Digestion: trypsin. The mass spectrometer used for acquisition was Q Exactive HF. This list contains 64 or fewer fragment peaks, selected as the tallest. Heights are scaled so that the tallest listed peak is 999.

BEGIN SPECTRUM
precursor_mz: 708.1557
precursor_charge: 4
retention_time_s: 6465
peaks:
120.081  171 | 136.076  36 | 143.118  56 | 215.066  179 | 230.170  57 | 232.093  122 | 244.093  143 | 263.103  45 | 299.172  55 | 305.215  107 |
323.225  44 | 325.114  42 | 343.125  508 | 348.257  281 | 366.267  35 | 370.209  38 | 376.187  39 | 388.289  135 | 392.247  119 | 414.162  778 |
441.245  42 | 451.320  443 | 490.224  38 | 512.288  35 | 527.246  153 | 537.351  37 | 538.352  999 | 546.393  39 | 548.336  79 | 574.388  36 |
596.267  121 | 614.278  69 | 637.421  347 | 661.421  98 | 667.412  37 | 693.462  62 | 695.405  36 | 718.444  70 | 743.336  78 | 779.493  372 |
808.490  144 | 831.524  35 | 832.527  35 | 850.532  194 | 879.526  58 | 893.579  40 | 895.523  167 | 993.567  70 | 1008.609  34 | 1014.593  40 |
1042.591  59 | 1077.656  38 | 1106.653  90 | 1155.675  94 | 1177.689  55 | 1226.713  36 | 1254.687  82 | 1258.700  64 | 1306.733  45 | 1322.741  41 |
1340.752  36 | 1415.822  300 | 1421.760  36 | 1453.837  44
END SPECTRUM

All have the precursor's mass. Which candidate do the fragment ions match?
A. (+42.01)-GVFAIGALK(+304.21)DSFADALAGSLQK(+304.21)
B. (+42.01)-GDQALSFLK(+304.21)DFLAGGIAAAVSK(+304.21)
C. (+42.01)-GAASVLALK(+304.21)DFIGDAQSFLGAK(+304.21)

B, (+42.01)-GDQALSFLK(+304.21)DFLAGGIAAAVSK(+304.21). The matched b and y ions number 2 for A, 13 for B and 1 for C.

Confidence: confident
Peaks accounted for: {"y1": 451.320, "y2": 538.352, "y3": 637.421, "y5": 779.493, "y6": 850.532, "y9": 1077.656, "b2": 215.066, "b3": 343.125, "b4": 414.162, "b5": 527.246, "b6": 614.278, "b9": 1306.733, "b10": 1421.760, "y6-H2O": 832.527, "b3-H2O": 325.114, "b6-H2O": 596.267, "b7-H2O": 743.336, "internal DQ": 244.093, "internal DF": 263.103, "internal LAGG": 299.172, "internal DFL": 376.187, "internal LK(+304.21)": 546.393, "internal K(+304.21)D": 548.336, "internal LK(+304.21)D": 661.421, "internal FLK(+304.21)": 693.462, "internal K(+304.21)DF": 695.405, "internal FLK(+304.21)D": 808.490, "imm. F": 120.081, "tag ion": 305.215}